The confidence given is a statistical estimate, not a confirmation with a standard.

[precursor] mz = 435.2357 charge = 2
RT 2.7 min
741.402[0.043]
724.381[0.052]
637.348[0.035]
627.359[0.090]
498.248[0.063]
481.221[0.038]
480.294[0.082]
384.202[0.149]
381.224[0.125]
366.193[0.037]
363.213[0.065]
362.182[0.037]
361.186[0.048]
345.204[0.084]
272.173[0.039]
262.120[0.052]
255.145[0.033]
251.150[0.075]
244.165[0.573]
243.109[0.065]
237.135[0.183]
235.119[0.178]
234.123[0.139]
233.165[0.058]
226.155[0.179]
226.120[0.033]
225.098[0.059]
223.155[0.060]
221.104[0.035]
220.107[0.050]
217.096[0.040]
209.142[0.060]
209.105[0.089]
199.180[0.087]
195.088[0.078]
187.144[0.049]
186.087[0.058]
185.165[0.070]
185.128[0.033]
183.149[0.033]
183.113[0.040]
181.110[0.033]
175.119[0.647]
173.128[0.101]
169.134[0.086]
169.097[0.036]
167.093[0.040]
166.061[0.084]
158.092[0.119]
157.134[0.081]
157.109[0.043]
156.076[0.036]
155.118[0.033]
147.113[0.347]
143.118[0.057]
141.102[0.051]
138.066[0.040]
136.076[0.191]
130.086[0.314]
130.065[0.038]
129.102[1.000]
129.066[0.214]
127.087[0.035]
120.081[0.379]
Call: GANFVHPK (firm)
Modifications: none; Molecular formula: C40H60N12O10; Theoretical neutral mass: 868.4555 Da; Precursor error: +1.5 ppm; Explained intensity: 52%; Cleavages seen: 6 of 7; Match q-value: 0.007; Measured neutral mass: 868.457 Da
Fragment assignments: 147.113: y1, 244.165: y2, 381.224: y3, 480.294: y4, 627.359: y5, 741.402: y6, 129.066: b2, 243.109: b3, 362.182: b7^2, 129.102: y1-H2O, 130.086: y1-NH3, 226.155: y2-H2O, 363.213: y3-H2O, 724.381: y6-NH3, 225.098: b3-H2O, 361.186: int(NFV), 384.202: int(FVH), 498.248: int(NFVH), 120.081: imm(F)

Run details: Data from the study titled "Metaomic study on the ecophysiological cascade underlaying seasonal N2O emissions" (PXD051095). Bead-beating in TEAB/NaDOC/B-PER, TCA precipitation, urea, DTT/IAA, trypsin digestion, HLB SPE; nanoLC C18 150-min gradient on Q Exactive Plus, DDA top10 HCD. Sample conditions: organism: wastewater treatment plant microbial community; extract: total protein, tryptic peptides. Protease for the digest: trypsin. Instrument: Q Exactive Plus, HCD.